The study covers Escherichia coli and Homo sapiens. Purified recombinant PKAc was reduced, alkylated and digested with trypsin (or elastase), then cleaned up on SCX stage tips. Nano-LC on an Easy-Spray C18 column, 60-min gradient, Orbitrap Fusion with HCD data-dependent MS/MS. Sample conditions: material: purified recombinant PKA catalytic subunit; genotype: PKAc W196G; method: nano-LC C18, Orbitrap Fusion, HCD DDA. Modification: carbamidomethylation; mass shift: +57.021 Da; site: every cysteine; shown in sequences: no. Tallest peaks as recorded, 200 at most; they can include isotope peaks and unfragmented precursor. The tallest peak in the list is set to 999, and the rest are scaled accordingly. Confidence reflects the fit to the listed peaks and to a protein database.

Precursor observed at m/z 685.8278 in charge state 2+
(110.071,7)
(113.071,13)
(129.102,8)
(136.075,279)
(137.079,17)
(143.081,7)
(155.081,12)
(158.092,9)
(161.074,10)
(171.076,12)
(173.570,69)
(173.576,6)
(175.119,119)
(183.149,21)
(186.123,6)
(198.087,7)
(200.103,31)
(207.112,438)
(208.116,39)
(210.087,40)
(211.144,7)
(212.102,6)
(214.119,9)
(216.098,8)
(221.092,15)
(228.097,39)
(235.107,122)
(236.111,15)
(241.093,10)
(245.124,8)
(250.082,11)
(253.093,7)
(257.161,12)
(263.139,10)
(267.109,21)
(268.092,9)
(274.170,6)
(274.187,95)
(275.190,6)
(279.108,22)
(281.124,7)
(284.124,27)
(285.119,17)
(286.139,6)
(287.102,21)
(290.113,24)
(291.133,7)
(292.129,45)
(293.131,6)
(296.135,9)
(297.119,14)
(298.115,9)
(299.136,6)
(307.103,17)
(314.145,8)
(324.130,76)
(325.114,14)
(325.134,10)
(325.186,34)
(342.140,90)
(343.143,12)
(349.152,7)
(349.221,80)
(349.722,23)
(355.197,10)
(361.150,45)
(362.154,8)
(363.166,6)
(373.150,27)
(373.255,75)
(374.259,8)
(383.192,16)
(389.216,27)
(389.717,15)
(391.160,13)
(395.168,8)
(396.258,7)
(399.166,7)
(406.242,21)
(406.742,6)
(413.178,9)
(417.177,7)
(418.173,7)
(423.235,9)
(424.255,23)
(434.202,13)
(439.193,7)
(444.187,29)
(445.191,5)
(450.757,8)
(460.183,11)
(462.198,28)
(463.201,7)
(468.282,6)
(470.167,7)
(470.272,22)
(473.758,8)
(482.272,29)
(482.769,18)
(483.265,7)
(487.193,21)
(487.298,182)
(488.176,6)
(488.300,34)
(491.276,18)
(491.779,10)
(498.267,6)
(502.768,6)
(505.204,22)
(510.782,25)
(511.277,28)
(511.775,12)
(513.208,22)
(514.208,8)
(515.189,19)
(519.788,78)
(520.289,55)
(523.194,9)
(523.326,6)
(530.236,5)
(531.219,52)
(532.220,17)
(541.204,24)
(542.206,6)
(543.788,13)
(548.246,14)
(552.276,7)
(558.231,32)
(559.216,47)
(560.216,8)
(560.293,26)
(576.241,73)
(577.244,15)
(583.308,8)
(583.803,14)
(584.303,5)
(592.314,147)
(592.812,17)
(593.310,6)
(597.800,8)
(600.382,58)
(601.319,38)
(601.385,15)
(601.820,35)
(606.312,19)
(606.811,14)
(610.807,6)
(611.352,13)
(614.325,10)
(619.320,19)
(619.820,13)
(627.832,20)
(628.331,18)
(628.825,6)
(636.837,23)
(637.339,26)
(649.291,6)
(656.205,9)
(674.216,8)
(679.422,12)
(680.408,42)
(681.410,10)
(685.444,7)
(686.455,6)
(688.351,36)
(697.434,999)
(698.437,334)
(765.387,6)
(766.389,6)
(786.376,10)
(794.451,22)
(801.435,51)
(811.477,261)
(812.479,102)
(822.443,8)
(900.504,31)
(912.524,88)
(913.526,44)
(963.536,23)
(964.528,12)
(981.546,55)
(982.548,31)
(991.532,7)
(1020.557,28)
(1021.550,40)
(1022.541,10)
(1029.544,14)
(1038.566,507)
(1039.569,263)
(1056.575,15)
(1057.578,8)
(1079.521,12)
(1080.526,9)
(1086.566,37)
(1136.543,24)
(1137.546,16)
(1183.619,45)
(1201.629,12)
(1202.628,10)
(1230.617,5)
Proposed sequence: AYGS[+79.9663]TNPINVVR
Estimated confidence: very strong
Other contenders: none found
Modified residues: phosphorylation on S4
Error: +1.4 ppm
Cleavages seen: 10 of 11
Neutral mass: 1369.641 Da
Residues the ladder does not order: A1-Y2
Annotation:
y1: 175.119
y2: 274.187
y3: 373.255
y4: 487.298
y5: 600.382
y6: 697.434
y6 2+: 349.221
y7: 811.477
y7 2+: 406.242
y8: 912.524
y9: 1079.521
y10: 1136.543
b2: 235.107
b3: 292.129
b6: 674.216
y1-NH3: 158.092
y2-NH3: 257.161
y4-NH3: 470.272
y6-NH3: 680.408
y7-NH3: 794.451
y9-H3PO4: 981.546
y9-H3PO4 2+: 491.276
y10-H3PO4: 1038.566
y10-H3PO4 2+: 519.788
y11-H3PO4: 1201.629
y11-H3PO4 2+: 601.319
b4-H3PO4: 361.150
b5-H3PO4: 462.198
b6-H3PO4: 576.241
b6-H2O: 656.205
b8-H3PO4: 786.376
a2: 207.112
precursor-H3PO4 2+: 636.837
internal PI-CO: 183.149
internal NV-CO: 186.123
internal TN-H2O: 198.087
internal PI: 211.144
internal NP: 212.102
internal NV: 214.119
internal TN: 216.098
internal YG: 221.092
internal NPI: 325.186
internal PINV: 424.255
internal PINVV: 523.326
imm. Y: 136.075
imm. Y 13C: 137.079
a2 13C: 208.116
b2 13C: 236.111
y2 13C: 275.190
b3 13C: 293.131
y6 2+ 13C: 349.722
b4-H3PO4 13C: 362.154
y3 13C: 374.259
y7 2+ 13C: 406.742
b5-H3PO4 13C: 463.201
y4 13C: 488.300
y9-H3PO4 2+ 13C: 491.779
y10-H3PO4 2+ 13C: 520.289
b6-H3PO4 13C: 577.244
y5 13C: 601.385
y11-H3PO4 2+ 13C: 601.820
precursor-H3PO4 2+ 13C: 637.339
y6-NH3 13C: 681.410
y6 13C: 698.437
y7 13C: 812.479
y8 13C: 913.526
y9-H3PO4 13C: 982.548
y10-H3PO4 13C: 1039.569
y9 13C: 1080.526
y10 13C: 1137.546
y11-H3PO4 13C: 1202.628